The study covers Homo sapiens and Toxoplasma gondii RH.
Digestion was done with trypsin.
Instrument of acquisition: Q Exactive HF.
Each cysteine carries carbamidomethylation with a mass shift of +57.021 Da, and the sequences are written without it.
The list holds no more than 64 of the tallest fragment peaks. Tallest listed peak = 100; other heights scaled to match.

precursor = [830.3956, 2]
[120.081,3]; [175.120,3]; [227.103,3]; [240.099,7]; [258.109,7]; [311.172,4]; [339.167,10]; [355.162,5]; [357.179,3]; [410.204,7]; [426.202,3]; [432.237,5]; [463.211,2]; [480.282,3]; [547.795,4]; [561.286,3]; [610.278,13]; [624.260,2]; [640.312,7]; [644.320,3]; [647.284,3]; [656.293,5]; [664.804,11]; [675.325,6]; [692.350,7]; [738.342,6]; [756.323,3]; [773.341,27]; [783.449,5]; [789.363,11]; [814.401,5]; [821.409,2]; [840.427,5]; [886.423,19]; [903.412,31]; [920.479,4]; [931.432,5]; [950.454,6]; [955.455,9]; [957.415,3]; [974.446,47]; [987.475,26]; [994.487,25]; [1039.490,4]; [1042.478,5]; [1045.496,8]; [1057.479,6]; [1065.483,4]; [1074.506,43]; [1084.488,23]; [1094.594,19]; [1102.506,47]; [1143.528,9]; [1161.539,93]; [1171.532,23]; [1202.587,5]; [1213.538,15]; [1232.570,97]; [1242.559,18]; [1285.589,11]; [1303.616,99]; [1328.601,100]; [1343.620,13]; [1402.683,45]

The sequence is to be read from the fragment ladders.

Precursor: m/z 830.3956; charge: 2+; neutral mass: 1658.777 Da.

Series: y; read from: C-terminus; start: water plus a proton (19.018):
y1 175.120: +156.102 = R
y3 463.211: +288.091 = a mass that would fit C(+57.02) + Q
y4 610.278: +147.067 = F
y5 773.341: +163.063 = Y
y6 886.423: +113.082 = L/I
y7 987.475: +101.052 = T
y8 1074.506: +87.031 = S
y9 1161.539: +87.033 = S
y10 1232.570: +71.031 = A
y11 1303.616: +71.046 = A
y12 1402.683: +99.067 = V
Step from the final y ion to the whole peptide (MH+): 257.10 = a mass that would fit A + W, or C(+57.02) + P, or E + Q

b series, N-terminal residue first, counted from a proton (1.007):
b2 258.109: +257.102 = a mass that would fit A + W, or C(+57.02) + P, or E + Q
b3 357.179: +99.070 = V

What the steps support is <gap 257.102>VAASSTLYF<gap 288.091>R; they leave the rest open. L is written for L/I.

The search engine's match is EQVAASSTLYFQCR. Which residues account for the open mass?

- EQ: calculated 257.101, observed 257.102
- QC[Carbamidomethyl]: calculated 288.089, observed 288.091
The whole peptide comes to 1658.772 Da, against 1658.777 measured.

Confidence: 0.99
Peak labels: [(175.120, "y(1)"), (463.211, "y(3)"), (610.278, "y(4)"), (773.341, "y(5)"), (886.423, "y(6)"), (987.475, "y(7)"), (1074.506, "y(8)"), (1161.539, "y(9)"), (1232.570, "y(10)"), (1303.616, "y(11)"), (1402.683, "y(12)"), (258.109, "b(2)"), (357.179, "b(3)"), (756.323, "y(5)-NH3"), (1057.479, "y(8)-NH3"), (1143.528, "y(9)-H2O"), (240.099, "b(2)-H2O"), (339.167, "b(3)-H2O"), (410.204, "b(4)-H2O"), (656.293, "b(7)-NH3"), (120.081, "Imm-F")]